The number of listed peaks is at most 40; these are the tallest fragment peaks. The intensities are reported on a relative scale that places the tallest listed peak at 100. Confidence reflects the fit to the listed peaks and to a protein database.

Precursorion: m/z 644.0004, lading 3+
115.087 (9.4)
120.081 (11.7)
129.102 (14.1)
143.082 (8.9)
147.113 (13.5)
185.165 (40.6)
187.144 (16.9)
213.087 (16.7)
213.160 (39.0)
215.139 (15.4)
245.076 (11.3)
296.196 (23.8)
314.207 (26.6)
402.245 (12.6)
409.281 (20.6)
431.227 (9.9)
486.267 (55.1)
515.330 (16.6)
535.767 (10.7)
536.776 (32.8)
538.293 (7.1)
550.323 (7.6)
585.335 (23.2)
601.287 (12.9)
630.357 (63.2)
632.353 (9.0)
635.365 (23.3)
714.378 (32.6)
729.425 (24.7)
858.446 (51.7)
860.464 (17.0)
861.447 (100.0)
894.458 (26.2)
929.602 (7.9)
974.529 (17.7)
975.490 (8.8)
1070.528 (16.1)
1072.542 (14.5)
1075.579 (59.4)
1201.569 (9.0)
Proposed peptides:
- AAGLRYPEPDMVDILNR: confident
Modifications: none | Molecular formula: C84H136N24O26S | Calculated monoisotopic mass: 1928.9778 Da | Bond coverage: 9 of 16 | Order taken from the database: G3-Y6, P7-E8, L15-R17
Marked peaks:
115.09 a2
143.08 b2
402.25 y3
515.33 y4
535.77 b10^2
536.78 y9^2
601.29 b11^2
630.36 y5
632.35 b6
729.43 y6
858.45 b8
860.46 y7
894.46 y15^2
975.49 y8
1070.53 b10
1072.54 y9
1201.57 b11

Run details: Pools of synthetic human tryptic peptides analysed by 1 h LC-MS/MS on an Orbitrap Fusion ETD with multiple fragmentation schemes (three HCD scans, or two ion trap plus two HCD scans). Conditions of this sample: run type: standard. Peptide fragmentation: HCD. No biological sample was used; the peptides were synthesised.